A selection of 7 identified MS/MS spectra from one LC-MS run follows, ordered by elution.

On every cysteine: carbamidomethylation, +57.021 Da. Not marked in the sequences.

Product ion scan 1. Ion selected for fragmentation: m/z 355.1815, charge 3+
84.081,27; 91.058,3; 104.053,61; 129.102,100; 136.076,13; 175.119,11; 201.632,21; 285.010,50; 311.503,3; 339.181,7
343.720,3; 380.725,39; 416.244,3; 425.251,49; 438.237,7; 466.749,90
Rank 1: MGDKTEARR
Certainty: 0.99
Matched peaks:
84.081,27 (immonium K-NH3); 91.058,3 (n/a); 104.053,61 (immonium M); 129.102,100 (n/a); 136.076,13 (n/a); 175.119,11 (y1); 201.632,21 (y3(2+)); 285.010,50 (n/a); 311.503,3 (y8(3+)); 339.181,7 (n/a)
343.720,3 (n/a); 380.725,39 (y6(2+)); 416.244,3 (n/a); 425.251,49 (n/a); 438.237,7 (y7(2+)); 466.749,90 (y8(2+))

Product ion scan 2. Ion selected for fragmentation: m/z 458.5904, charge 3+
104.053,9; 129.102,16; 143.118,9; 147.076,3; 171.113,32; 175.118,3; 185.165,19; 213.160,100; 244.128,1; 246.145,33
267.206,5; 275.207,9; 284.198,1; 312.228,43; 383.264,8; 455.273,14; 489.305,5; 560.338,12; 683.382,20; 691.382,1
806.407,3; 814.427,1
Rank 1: VRQALDMAVDKK
Certainty: 0.99
Matched peaks:
104.053,9 (immonium M); 129.102,16 (y1-H2O); 143.118,9 (n/a); 147.076,3 (n/a); 171.113,32 (n/a); 175.118,3 (n/a); 185.165,19 (n/a); 213.160,100 (n/a); 244.128,1 (n/a); 246.145,33 (n/a)
267.206,5 (n/a); 275.207,9 (y2); 284.198,1 (n/a); 312.228,43 (n/a); 383.264,8 (n/a); 455.273,14 (b4); 489.305,5 (y4); 560.338,12 (y5); 683.382,20 (b6); 691.382,1 (y6)
806.407,3 (y7); 814.427,1 (b7)

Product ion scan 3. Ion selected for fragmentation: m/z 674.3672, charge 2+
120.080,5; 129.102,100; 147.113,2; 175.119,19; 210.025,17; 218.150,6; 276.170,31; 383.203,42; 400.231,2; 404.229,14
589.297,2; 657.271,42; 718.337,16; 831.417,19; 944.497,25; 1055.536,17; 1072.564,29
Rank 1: FKQLLEQNEAK
Certainty: 0.99
Matched peaks:
120.080,5 (immonium F); 129.102,100 (y1-H2O); 147.113,2 (y1); 175.119,19 (n/a); 210.025,17 (n/a); 218.150,6 (y2); 276.170,31 (b2); 383.203,42 (n/a); 400.231,2 (n/a); 404.229,14 (b3)
589.297,2 (y5); 657.271,42 (n/a); 718.337,16 (y6); 831.417,19 (y7); 944.497,25 (y8); 1055.536,17 (y9-NH3); 1072.564,29 (y9)

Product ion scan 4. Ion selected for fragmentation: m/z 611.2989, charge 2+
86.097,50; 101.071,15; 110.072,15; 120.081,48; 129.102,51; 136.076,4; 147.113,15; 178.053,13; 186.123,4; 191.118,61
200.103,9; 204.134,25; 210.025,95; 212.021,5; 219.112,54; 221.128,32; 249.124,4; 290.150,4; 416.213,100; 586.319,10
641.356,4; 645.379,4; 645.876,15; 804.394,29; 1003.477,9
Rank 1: AFAQSMGIPDGK
Certainty: 0.99
Matched peaks:
86.097,50 (immonium L/I); 101.071,15 (immonium Q); 110.072,15 (n/a); 120.081,48 (immonium F); 129.102,51 (y1-H2O); 136.076,4 (n/a); 147.113,15 (y1); 178.053,13 (n/a); 186.123,4 (y2-H2O); 191.118,61 (a2)
200.103,9 (internal AQ); 204.134,25 (y2); 210.025,95 (n/a); 212.021,5 (n/a); 219.112,54 (b2); 221.128,32 (n/a); 249.124,4 (n/a); 290.150,4 (b3); 416.213,100 (y4); 586.319,10 (y6)
641.356,4 (n/a); 645.379,4 (n/a); 645.876,15 (n/a); 804.394,29 (y8); 1003.477,9 (y10)

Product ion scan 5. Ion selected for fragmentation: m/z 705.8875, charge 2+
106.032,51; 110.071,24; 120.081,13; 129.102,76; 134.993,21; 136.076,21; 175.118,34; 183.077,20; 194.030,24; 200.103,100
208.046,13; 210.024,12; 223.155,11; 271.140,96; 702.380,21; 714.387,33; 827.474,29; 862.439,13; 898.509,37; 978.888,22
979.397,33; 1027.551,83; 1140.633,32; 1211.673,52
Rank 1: AQAIEALQNSPLR
Certainty: 0.99
Matched peaks:
106.032,51 (n/a); 110.071,24 (n/a); 120.081,13 (n/a); 129.102,76 (n/a); 134.993,21 (n/a); 136.076,21 (n/a); 175.118,34 (y1); 183.077,20 (b2-NH3); 194.030,24 (n/a); 200.103,100 (b2)
208.046,13 (n/a); 210.024,12 (n/a); 223.155,11 (n/a); 271.140,96 (b3); 702.380,21 (n/a); 714.387,33 (y6); 827.474,29 (y7); 862.439,13 (n/a); 898.509,37 (y8); 978.888,22 (n/a)
979.397,33 (n/a); 1027.551,83 (y9); 1140.633,32 (y10); 1211.673,52 (y11)

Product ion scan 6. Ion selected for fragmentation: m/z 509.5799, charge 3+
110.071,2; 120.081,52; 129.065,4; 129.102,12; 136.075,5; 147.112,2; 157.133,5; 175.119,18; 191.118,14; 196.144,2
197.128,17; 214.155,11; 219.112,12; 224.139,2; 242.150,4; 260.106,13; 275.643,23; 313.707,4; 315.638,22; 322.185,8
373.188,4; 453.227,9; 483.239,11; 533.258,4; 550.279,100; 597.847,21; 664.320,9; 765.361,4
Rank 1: QIMQFNTNPMFR
Certainty: 0.99
Matched peaks:
110.071,2 (n/a); 120.081,52 (immonium F); 129.065,4 (n/a); 129.102,12 (n/a); 136.075,5 (n/a); 147.112,2 (n/a); 157.133,5 (n/a); 175.119,18 (y1); 191.118,14 (n/a); 196.144,2 (n/a)
197.128,17 (n/a); 214.155,11 (a2); 219.112,12 (n/a); 224.139,2 (b2-H2O); 242.150,4 (b2); 260.106,13 (internal MQ); 275.643,23 (y4(2+)); 313.707,4 (n/a); 315.638,22 (n/a); 322.185,8 (y2)
373.188,4 (b3); 453.227,9 (y3); 483.239,11 (b4-H2O); 533.258,4 (y4-NH3); 550.279,100 (y4); 597.847,21 (n/a); 664.320,9 (y5); 765.361,4 (y6)

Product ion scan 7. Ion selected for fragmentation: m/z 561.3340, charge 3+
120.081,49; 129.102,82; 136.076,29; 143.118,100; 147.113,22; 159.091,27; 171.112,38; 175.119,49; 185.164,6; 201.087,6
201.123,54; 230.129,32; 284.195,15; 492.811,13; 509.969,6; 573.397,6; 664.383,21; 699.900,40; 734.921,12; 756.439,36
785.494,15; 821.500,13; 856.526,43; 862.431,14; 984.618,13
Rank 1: GILADEVKAGDIVIIR
Certainty: 0.90
Matched peaks:
120.081,49 (n/a); 129.102,82 (n/a); 136.076,29 (n/a); 143.118,100 (a2); 147.113,22 (n/a); 159.091,27 (n/a); 171.112,38 (b2); 175.119,49 (y1); 185.164,6 (n/a); 201.087,6 (n/a)
201.123,54 (n/a); 230.129,32 (n/a); 284.195,15 (b3); 492.811,13 (y9(2+)); 509.969,6 (n/a); 573.397,6 (n/a); 664.383,21 (y12(2+)); 699.900,40 (y13(2+)); 734.921,12 (n/a); 756.439,36 (y14(2+))
785.494,15 (y7); 821.500,13 (n/a); 856.526,43 (y8); 862.431,14 (n/a); 984.618,13 (y9)

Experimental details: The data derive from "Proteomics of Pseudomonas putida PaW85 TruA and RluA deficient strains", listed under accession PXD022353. The sample analysed here came from Pseudomonas putida KT2440. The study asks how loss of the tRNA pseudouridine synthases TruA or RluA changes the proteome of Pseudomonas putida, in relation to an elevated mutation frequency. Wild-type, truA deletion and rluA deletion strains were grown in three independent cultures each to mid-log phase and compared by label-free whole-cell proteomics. The sample: strain: PaW85 (KT2440 isogenic); material: whole cells; genotype: truA deletion; medium: M9 glucose + casamino acids; time: mid-log phase. Enzymatic digestion was performed using trypsin. The mass spectrometer was LTQ Orbitrap XL.